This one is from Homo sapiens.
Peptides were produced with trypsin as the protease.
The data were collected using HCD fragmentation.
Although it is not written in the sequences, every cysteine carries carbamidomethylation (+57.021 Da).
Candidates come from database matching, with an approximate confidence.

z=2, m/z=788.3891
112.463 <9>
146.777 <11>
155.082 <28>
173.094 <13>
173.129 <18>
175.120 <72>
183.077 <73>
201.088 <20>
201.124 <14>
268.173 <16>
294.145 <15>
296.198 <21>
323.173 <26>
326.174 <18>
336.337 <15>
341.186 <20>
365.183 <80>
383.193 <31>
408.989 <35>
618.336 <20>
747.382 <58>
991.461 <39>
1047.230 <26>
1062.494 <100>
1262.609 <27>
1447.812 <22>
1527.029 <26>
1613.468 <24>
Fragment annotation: 173.094 = a2; 173.129 = IS-CO internal; 175.120 = y1; 183.077 = b2-H2O; 201.088 = b2; 201.124 = IS internal; 383.193 = b4-H2O; 618.336 = y4; 747.382 = y5; 991.461 = y7; 1062.494 = y8; 1262.609 = y10
Interpretation: [Acetyl]-SAISIAEDEEWKR (50%) / [Acetyl]-SAISLAEDEEWKR (50%)
Neutral mass: 1574.764 Da